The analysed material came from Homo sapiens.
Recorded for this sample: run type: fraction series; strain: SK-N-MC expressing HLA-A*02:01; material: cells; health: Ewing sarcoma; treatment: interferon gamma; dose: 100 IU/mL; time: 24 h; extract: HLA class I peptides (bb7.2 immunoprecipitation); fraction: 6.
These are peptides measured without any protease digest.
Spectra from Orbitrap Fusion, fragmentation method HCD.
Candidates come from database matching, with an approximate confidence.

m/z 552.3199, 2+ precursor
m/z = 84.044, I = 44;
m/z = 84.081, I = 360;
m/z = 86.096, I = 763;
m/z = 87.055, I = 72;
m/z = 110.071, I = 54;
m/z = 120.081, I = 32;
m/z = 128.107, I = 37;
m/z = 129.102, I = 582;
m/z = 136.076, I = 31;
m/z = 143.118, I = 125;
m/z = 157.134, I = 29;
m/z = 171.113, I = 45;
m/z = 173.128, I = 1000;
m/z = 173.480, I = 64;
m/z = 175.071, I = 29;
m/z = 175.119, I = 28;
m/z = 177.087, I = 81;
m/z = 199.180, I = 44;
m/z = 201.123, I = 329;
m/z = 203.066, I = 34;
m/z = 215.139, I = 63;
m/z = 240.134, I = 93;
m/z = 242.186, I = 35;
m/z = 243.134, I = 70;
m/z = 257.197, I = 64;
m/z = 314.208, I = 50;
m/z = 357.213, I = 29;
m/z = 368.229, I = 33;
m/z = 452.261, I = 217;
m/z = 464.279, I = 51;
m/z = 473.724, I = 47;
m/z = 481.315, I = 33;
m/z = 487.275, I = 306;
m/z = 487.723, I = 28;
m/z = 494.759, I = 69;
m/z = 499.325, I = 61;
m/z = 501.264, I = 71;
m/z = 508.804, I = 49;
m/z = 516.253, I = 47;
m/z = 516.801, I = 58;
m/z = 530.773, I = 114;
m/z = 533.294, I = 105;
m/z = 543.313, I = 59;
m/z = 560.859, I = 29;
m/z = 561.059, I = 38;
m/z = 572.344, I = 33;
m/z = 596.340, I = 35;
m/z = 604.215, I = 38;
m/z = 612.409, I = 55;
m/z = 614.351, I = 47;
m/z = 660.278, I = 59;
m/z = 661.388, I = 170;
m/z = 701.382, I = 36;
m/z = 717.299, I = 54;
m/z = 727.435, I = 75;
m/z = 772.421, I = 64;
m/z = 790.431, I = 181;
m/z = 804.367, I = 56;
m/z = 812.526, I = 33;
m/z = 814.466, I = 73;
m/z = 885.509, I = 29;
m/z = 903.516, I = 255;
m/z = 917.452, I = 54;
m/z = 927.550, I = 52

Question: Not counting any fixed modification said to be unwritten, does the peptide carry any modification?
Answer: No modifications to list.

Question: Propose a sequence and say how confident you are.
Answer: SLLEKKLDSA (confidence 99%)

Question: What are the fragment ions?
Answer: a2 = 173.128 | Imm-L/I = 86.096 | Imm-K-NH3 = 84.081 | b2 = 201.123 | y8 = 903.516 | y8++ = 452.261 | y7 = 790.431 | y6 = 661.388 | y5 = 533.294 | y2 = 177.087 | internal LE = 243.134 | y7-H2O = 772.421 | internal KK = 257.197 | internal LE-CO = 215.139 | internal LEKK = 499.325 | p-H2O++ = 543.313 | b8 = 927.550 | b8++ = 464.279 | b3 = 314.208 | y9++ = 508.804 | Imm-E-H2O = 84.044 | internal KL = 242.186 | internal DS = 203.066 | b7 = 812.526 | y8-H2O = 885.509 | internal DS-CO = 175.071 | internal KLD = 357.213

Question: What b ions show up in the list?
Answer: b2, b3, b7 and b8.